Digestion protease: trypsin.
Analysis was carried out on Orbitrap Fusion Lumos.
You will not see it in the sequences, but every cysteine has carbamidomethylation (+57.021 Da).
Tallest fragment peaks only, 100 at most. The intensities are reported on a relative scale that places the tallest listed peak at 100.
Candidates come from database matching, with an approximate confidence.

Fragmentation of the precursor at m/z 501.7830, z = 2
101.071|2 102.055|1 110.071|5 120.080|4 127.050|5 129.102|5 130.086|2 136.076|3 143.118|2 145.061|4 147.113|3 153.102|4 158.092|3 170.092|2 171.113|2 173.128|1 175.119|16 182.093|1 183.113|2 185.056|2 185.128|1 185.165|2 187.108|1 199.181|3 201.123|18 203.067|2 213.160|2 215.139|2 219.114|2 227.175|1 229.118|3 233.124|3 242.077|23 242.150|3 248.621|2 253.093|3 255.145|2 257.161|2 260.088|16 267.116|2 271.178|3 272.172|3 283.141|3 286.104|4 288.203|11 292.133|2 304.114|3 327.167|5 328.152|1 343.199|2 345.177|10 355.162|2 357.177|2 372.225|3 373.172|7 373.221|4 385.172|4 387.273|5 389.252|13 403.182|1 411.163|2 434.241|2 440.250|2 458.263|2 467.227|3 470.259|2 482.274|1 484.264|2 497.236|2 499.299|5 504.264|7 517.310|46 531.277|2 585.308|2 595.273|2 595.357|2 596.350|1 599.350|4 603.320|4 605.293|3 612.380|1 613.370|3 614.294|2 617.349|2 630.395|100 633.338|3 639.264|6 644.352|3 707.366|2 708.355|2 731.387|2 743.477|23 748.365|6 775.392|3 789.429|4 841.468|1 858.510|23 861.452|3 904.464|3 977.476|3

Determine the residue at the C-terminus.
R = arginine.

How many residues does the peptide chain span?
Peptide length = 9 residues.

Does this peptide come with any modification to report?
None to report.

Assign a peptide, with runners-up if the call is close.
GSDILQTLR (prob. 99%)

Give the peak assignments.
- imm. Q, 101.071
- b2-H2O, 127.050
- b2, 145.061
- y1-NH3, 158.092
- y1, 175.119
- internal-SD-H2O, 185.056
- internal-IL-CO, 199.181
- internal-DI-CO, 201.123
- internal-SD, 203.067
- internal-TL, 215.139
- internal-IL, 227.175
- internal-DI, 229.118
- b3-H2O, 242.077
- internal-LQ, 242.150
- b3, 260.088
- y2-NH3, 271.178
- y2, 288.203
- internal-LQT, 343.199
- a4, 345.177
- b4-H2O, 355.162
- y3-NH3, 372.225
- b4, 373.172
- y3, 389.252
- internal-DILQ, 470.259
- y4-H2O, 499.299
- y4, 517.310
- y5-H2O, 612.380
- y5-NH3, 613.370
- y5, 630.395
- y6, 743.477
- y7, 858.510

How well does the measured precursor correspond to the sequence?
The calculated value is m/z 501.7826, and the resulting error is +0.9 ppm.